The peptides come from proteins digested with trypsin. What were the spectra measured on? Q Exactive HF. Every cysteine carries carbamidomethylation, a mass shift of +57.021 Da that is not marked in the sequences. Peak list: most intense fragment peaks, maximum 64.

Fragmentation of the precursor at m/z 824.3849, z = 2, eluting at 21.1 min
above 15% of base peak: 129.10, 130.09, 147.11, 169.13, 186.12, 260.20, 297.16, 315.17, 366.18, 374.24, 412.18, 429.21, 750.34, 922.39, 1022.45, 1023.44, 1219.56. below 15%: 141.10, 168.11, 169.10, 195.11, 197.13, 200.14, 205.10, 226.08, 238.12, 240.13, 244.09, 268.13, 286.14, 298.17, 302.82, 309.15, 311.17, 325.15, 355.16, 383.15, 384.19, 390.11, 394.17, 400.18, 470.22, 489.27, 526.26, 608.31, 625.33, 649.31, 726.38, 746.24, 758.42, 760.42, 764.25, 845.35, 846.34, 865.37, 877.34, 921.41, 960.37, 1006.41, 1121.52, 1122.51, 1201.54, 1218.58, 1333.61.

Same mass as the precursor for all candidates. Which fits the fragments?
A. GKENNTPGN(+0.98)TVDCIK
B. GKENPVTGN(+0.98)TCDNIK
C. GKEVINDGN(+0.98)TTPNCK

GKENPVTGN(+0.98)TCDNIK, labeled B.

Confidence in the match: very high
Assignments: {"129.10": "y1-H2O", "130.09": "y1-NH3", "147.11": "y1", "168.11": "b2-H2O", "169.10": "b2-NH3", "169.13": "int(PV-CO)", "186.12": "b2", "197.13": "int(PV)", "226.08": "int(EN-H2O)", "244.09": "int(EN)", "260.20": "y2", "297.16": "b3-H2O", "298.17": "int(PVT)", "311.17": "int(NPV)", "315.17": "b3", "374.24": "y3", "390.11": "int(CDN)", "412.18": "b4-NH3", "429.21": "b4", "470.22": "int(PVTGN(+0.98))", "489.27": "y4", "526.26": "b5", "608.31": "b6-NH3", "625.33": "b6", "726.38": "b7", "750.34": "y6", "865.37": "y7", "922.39": "y8", "1006.41": "y9-NH3", "1023.44": "y9", "1122.51": "y10", "1201.54": "y11-H2O", "1219.56": "y11", "1333.61": "y12"}